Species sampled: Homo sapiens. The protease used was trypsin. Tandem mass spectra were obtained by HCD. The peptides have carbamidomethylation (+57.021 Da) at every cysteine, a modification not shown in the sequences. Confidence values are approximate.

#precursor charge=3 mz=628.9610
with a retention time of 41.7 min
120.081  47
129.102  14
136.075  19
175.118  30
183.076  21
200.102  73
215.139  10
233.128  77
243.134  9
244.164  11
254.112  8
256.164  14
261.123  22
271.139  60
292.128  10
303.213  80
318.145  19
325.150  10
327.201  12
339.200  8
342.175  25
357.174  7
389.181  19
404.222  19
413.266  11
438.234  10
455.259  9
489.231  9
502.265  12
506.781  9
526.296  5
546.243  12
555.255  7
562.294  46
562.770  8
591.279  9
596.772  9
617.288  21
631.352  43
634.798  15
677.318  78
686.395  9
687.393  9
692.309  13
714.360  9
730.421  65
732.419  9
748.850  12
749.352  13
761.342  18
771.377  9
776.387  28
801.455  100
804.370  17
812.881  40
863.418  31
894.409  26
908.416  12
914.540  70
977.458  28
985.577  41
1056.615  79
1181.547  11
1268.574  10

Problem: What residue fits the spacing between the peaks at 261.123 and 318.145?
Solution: The gap amounts to 57.022; the matching residue is glycine (G) at residue mass 57.021.

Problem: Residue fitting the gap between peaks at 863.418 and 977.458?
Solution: With a residue mass of 114.043, asparagine (N) matches the gap of 114.040.

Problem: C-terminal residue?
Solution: R = arginine.

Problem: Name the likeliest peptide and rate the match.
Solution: PYGALDSGFNSVDSGDKR
Confidence: 0.99

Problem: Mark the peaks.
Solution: 175.118: y1 +R; 303.213: y2 +K; 562.294: y5 +SGD; 677.318: y6 +D; 776.387: y7 +V; 863.418: y8 +S; 977.458: y9 +N; 489.231: y9^2; 562.770: y10^2 +F; 1181.547: y11 +G; 591.279: y11^2; 1268.574: y12 +S; 634.798: y12^2; 692.309: y13^2 +D; 748.850: y14^2 +L; 812.881: y16^2 +GA; 894.409: y17^2 +Y; 261.123: b2 +PY; 318.145: b3 +G; 389.181: b4 +A; 502.265: b5 +L; 617.288: b6 +D; 761.342: b8 +SG; 908.416: b9 +F; 804.370: y16-17^2; 233.128: a2; 292.128: int YGA; 357.174: int GALD; 120.081: imm. F; 136.075: imm. Y; 749.352: y14^2+i

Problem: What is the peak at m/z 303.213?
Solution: At m/z 303.213: y2, corresponding to the last 2 residues (KR), charge 1+.